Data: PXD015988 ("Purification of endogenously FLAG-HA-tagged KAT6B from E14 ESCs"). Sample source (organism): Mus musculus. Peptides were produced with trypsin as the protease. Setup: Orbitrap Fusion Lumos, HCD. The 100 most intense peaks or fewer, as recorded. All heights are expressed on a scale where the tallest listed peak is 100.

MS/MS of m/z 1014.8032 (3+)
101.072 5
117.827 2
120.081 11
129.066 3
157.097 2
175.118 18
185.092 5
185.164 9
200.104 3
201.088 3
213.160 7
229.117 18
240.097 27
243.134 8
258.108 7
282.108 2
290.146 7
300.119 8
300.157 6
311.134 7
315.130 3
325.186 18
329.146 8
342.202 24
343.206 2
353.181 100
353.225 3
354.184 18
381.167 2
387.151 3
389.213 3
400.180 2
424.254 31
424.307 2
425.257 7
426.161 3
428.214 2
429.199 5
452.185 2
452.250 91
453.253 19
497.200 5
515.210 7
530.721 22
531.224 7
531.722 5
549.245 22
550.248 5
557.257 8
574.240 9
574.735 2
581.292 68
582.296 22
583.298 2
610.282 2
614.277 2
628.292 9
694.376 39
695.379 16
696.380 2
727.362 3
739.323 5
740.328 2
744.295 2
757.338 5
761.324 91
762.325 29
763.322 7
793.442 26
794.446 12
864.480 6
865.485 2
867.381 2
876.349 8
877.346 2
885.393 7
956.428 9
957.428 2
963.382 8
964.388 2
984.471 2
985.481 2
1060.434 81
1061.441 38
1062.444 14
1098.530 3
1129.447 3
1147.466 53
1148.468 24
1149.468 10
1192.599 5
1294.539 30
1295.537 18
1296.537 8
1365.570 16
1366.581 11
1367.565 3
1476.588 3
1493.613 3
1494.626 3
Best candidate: [Gln->pyro-Glu]-QQLVELVAEQADLEQAFSPSDPDC[Carbamidomethyl]VDR
Assignment confidence: very strong
Alternative assignments: -
Modified residues: cyclisation to pyroglutamate on the N-terminus and carbamidomethylation on C24; Calculated monoisotopic mass: 3041.3924 Da; Error: -1.5 ppm; Matched intensity: 92%; Protein match: Apoptosis inhibitor 5 (Api5, O35841); Residues: 211-237
What each peak is: 175.118 -> y1, 290.146 -> y2, 389.213 -> y3, 549.245 -> y4, 761.324 -> y6, 381.167 -> y6(2+), 876.349 -> y7, 963.382 -> y8, 1060.434 -> y9, 530.721 -> y9(2+), 1147.466 -> y10, 574.240 -> y10(2+), 1294.539 -> y11, 1365.570 -> y12, 240.097 -> b2, 353.181 -> b3, 452.250 -> b4, 581.292 -> b5, 694.376 -> b6, 793.442 -> b7, 864.480 -> b8, 744.295 -> y6-NH3, 1129.447 -> y10-H2O, 325.186 -> a3, 424.254 -> a4, 157.097 -> int SP-CO, 185.092 -> int SP, 185.164 -> int LV-CO, 200.104 -> int QA, 201.088 -> int AE, 213.160 -> int LV, 229.117 -> int VE, 243.134 -> int EL, 258.108 -> int EQ, 282.108 -> int PSD-H2O, 300.119 -> int PSD, 300.157 -> int VAE, 311.134 -> int AEQ-H2O, 315.130 -> int QAD, 329.146 -> int AEQ, 342.202 -> int LVE, 387.151 -> int SPSD, 400.180 -> int AEQA, 428.214 -> int VAEQ, 429.199 -> int ADLE, 101.072 -> imm Q, 120.081 -> imm F, 343.206 -> int LVE M+1, 354.184 -> b3 M+1, 425.257 -> a4 M+1, 453.253 -> b4 M+1, 531.224 -> y9(2+) M+1, 531.722 -> y9(2+) M+2, 550.248 -> y4 M+1, 582.296 -> b5 M+1, 583.298 -> b5 M+2, 695.379 -> b6 M+1, 696.380 -> b6 M+2, 762.325 -> y6 M+1, 763.322 -> y6 M+2, 794.446 -> b7 M+1, 865.485 -> b8 M+1, 877.346 -> y7 M+1, 964.388 -> y8 M+1, 1061.441 -> y9 M+1, 1062.444 -> y9 M+2, 1148.468 -> y10 M+1, 1149.468 -> y10 M+2, 1295.537 -> y11 M+1, 1296.537 -> y11 M+2, 1366.581 -> y12 M+1